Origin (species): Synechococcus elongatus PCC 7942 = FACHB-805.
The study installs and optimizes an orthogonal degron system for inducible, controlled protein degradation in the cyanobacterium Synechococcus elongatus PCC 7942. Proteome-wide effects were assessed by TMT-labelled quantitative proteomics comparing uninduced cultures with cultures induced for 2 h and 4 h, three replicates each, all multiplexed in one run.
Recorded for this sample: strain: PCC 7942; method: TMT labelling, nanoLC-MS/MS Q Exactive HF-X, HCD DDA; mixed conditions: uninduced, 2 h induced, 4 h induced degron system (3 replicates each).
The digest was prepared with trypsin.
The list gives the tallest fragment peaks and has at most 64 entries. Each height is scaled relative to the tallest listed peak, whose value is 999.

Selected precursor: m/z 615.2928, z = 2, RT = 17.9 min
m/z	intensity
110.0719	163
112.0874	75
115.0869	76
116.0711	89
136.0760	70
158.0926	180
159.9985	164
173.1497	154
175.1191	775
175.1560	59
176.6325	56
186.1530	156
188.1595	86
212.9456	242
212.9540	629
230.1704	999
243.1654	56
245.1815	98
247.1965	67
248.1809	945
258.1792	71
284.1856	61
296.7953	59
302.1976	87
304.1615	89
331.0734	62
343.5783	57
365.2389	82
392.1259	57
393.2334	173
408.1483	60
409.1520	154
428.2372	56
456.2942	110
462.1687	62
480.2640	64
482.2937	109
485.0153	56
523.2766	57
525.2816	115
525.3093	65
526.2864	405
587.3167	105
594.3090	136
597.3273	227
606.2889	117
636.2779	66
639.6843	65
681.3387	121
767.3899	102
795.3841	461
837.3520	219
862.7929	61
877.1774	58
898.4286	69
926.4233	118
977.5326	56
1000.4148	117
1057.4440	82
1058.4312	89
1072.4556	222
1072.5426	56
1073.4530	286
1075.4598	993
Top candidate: (tmt)-YSNSNMER (very strong, 99%)
Theoretical neutral mass: 1228.5709 Da
Precursor error: +0.1 ppm
Share of listed intensity explained: 36%
Backbone bonds with an ion: 7 of 7
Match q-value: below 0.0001
Precursor neutral mass: 1228.571 Da
Order not shown by the fragments: none
Peak identities:
112.0874	imm(R-NH3)
136.0760	imm(Y)
158.0926	y1-NH3
175.1191	y1
230.1704	intact tag
304.1615	y2
365.2389	a1
393.2334	b1
462.1687	internal-SNME
480.2640	b2
594.3090	b3
606.2889	precursor-H2O++
636.2779	y5
681.3387	b4
767.3899	a5
795.3841	b5
837.3520	y7
898.4286	a6
926.4233	b6